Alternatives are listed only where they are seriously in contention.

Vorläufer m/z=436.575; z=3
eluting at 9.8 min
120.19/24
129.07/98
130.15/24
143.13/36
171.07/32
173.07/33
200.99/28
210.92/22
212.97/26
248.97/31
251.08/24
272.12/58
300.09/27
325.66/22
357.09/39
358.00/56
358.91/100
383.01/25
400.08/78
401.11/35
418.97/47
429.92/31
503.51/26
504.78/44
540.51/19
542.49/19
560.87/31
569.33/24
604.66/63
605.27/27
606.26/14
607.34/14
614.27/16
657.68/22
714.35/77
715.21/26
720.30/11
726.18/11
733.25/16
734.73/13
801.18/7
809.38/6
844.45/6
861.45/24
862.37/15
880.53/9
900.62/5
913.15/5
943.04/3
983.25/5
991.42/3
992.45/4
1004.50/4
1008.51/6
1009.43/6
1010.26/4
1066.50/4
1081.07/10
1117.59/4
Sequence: VAEFFGKEPRK - 99%
PTMs: none
Elemental formula: C61H94N16O16
Cleavages seen: 7 of 10
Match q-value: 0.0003
Order taken from the database: G6-E8, R10-K11
Marked peaks:
Imm-F 120.19
y1-H2O 129.07
a2 143.13
b2 171.07
a3 272.12
b3 300.09
y6²⁺ 358.00
y3 400.08
b9²⁺ 503.51
y8²⁺ 504.78
y9²⁺ 569.33
y10²⁺ 604.66
y6 714.35
y6 13C 715.21
y7-NH3 844.45
y7 861.45
y7 13C 862.37
y8-NH3 991.42
y8 1008.51

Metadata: Peptides were produced with trypsin as the protease. Instrument: Orbitrap Fusion, HCD. Fragment m/z values are accurate only to about 0.5.